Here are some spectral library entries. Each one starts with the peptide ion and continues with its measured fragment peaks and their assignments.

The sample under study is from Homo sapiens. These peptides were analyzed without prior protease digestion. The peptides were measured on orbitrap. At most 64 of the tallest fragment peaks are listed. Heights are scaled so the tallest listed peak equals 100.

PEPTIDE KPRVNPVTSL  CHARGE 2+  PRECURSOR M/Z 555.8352
(84.082, 10) [K-NH3 immonium];(86.097, 10) [L/I immonium];(115.087, 2);(129.103, 6);(132.102, 10) [y(1)];(136.076, 1);(161.092, 4) [int(TS-CO)];(169.134, 5) [int(PV-CO)];(171.077, 2) [int(TS-H2O)];(173.129, 3)
(189.087, 17) [int(TS)];(197.129, 3) [int(PV)];(201.124, 3) [y(2)-H2O];(209.327, 2);(219.134, 26) [y(2)];(258.145, 2);(284.161, 2);(298.189, 1) [b(5)^2];(302.172, 2) [y(3)-H2O];(320.182, 10) [y(3)]
(390.229, 1);(397.240, 3);(428.215, 1);(432.775, 5);(451.230, 1);(516.303, 4) [y(5)];(578.342, 3) [b(5)-NH3];(595.369, 17) [b(5)];(663.395, 2) [int(PRVNPV)];(664.427, 3) [a(6)]
(675.395, 3) [b(6)-NH3];(692.421, 39) [b(6)];(696.416, 6);(746.467, 11);(756.418, 3);(763.496, 88) [a(7)];(774.463, 4) [b(7)-NH3];(791.491, 100) [b(7)];(848.512, 4);(857.502, 2)
(864.546, 1) [a(8)];(874.528, 33) [b(8)-H2O];(892.536, 55) [b(8)];(943.549, 8);(961.558, 26) [b(9)-H2O];(979.570, 23) [b(9)];(982.571, 7) [y(9)];(997.584, 2);(1074.644, 5);(1092.654, 10)
Estimated probability: 0.99

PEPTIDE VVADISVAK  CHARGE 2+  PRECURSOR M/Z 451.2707
(67.211, 3);(68.156, 2);(70.066, 10);(72.081, 100) [V immonium];(84.045, 2);(84.081, 13) [K-NH3 immonium];(86.097, 27) [L/I immonium];(87.045, 7);(87.056, 3);(92.439, 2)
(98.611, 2);(104.071, 30);(105.756, 2);(110.071, 3);(120.081, 10);(120.798, 2);(129.102, 14) [y(1)-H2O];(136.076, 11);(142.086, 2);(143.118, 3) [int(VA-CO)]
(166.086, 8);(171.113, 8) [int(VA)];(171.149, 90) [a(2)];(171.157, 4);(175.108, 4);(184.073, 3);(199.144, 27) [b(2)];(201.123, 11) [y(2)-NH3];(203.092, 4);(208.737, 9)
(208.748, 7);(210.110, 4);(216.556, 2);(218.150, 12) [y(2)];(220.608, 2);(223.108, 4);(229.118, 8) [int(DI)];(248.100, 11);(249.160, 22);(266.111, 2)
(277.154, 20);(286.141, 3) [int(VAD)];(287.061, 2);(369.177, 5);(386.587, 3);(387.189, 4) [int(ADIS)];(393.128, 3);(407.130, 3);(417.222, 5);(433.192, 5)
(437.484, 3);(468.244, 5);(517.334, 15) [y(5)];(632.360, 12) [y(6)];(685.388, 4) [y(7)-H2O];(703.399, 54) [y(7)];(764.857, 3);(802.467, 5) [y(8)];(822.918, 4);(857.410, 4)
(880.546, 4);(903.301, 29)
Estimated probability: 0.99

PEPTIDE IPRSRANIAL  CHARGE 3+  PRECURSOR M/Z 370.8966
(84.082, 2);(86.097, 31) [L/I immonium];(89.060, 1);(91.058, 9);(104.053, 1);(110.072, 1);(120.081, 2);(129.103, 2);(132.102, 13) [y(1)];(133.086, 1)
(169.086, 1);(197.129, 1);(203.139, 1) [y(2)];(235.076, 2);(268.979, 2);(285.010, 20);(299.062, 1);(303.020, 2);(355.071, 39);(373.081, 2)
(375.723, 2);(432.266, 1);(454.284, 4);(687.330, 1);(767.465, 8) [a(7)];(778.429, 2) [b(7)-NH3];(795.459, 44) [b(7)];(812.486, 1);(880.549, 100) [a(8)];(908.544, 23) [b(8)]
(951.586, 41) [a(9)];(979.581, 29) [b(9)];(997.592, 1) [y(9)]
Estimated probability: 0.99

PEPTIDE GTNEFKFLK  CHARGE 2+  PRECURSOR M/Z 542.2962
(84.045, 3) [E-H2O immonium];(84.082, 25) [K-NH3 immonium];(86.061, 10);(86.097, 39) [L/I immonium];(89.061, 3);(101.071, 5);(102.056, 3) [E immonium];(113.071, 19);(120.081, 21) [F immonium];(129.103, 40) [y(1)-H2O]
(130.087, 26) [y(1)-NH3];(136.076, 24);(141.066, 14) [b(2)-H2O];(147.113, 56) [y(1)];(159.077, 25) [b(2)];(159.113, 4);(173.104, 25);(173.129, 4);(182.082, 9);(209.597, 6)
(216.098, 11) [int(TN)];(226.082, 5) [int(NE-H2O)];(235.145, 9);(242.187, 2) [y(2)-H2O];(244.093, 9) [int(NE)];(255.109, 7) [b(3)-H2O];(260.197, 12) [y(2)];(261.156, 38);(263.140, 3);(273.119, 3) [b(3)]
(276.171, 5) [int(FK)];(384.152, 2) [b(4)-H2O];(391.162, 6) [int(NEF)];(402.163, 3) [b(4)];(407.267, 28) [y(3)];(502.231, 6);(502.764, 3);(521.234, 2);(524.778, 6);(533.785, 3) [precursor-NH3^2]
(535.360, 12) [y(4)];(536.325, 6) [int(FKFL)];(664.417, 2);(665.361, 3);(666.328, 2);(682.429, 53) [y(5)];(708.300, 3);(779.410, 4);(789.467, 2);(793.460, 3) [y(6)-H2O]
(804.640, 2);(806.384, 3) [b(7)-H2O];(811.472, 40) [y(6)];(821.385, 10);(824.395, 12) [b(7)];(907.497, 3) [y(7)-H2O];(908.484, 21) [y(7)-NH3];(919.472, 2) [b(8)-H2O];(919.567, 2);(925.516, 100) [y(7)]
(937.481, 10) [b(8)];(1026.558, 14) [y(8)];(1065.573, 45);(1083.586, 67) [precursor]
Estimated probability: 0.99